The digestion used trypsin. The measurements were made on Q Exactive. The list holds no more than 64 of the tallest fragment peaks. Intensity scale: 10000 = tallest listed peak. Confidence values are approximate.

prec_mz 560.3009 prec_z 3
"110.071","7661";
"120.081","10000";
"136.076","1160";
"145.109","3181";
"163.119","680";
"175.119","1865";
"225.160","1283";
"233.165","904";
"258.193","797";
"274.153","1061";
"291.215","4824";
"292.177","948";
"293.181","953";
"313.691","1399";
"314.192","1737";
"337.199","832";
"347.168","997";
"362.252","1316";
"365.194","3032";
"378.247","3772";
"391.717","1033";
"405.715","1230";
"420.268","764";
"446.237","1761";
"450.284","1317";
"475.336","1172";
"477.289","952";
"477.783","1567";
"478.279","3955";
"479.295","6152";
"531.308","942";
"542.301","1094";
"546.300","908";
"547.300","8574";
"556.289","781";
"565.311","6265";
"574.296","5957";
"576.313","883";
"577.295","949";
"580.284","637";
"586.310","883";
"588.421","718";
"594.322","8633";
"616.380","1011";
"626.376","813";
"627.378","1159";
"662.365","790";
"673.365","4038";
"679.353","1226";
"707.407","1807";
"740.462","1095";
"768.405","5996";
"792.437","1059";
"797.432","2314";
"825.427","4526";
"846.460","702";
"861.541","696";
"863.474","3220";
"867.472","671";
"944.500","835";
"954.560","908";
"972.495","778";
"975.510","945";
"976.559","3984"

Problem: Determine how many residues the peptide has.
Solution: The peptide has 12 residues.

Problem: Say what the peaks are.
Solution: y1 at 291.22, y2 at 378.25, y3 at 479.30, y4 at 594.32, y5 at 707.41, b2 at 365.19, b3 at 478.28, b4 at 565.31, b5 at 662.37, b6 at 825.43, b7 at 972.50, y4-H2O at 576.31, y4-NH3 at 577.30, b4-H2O at 547.30, a2 at 337.20, a3 at 450.28, a6 at 797.43, a7 at 944.50, immonium F at 120.08, immonium Y at 136.08, tag ion at 145.11

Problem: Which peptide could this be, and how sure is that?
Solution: [+144.1021]-GYISPYFIN[+0.9840]TSK[+144.1021]
Estimated probability: 99%

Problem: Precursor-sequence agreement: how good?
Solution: Compared with the calculated m/z (560.3025), the error amounts to -2.9 ppm.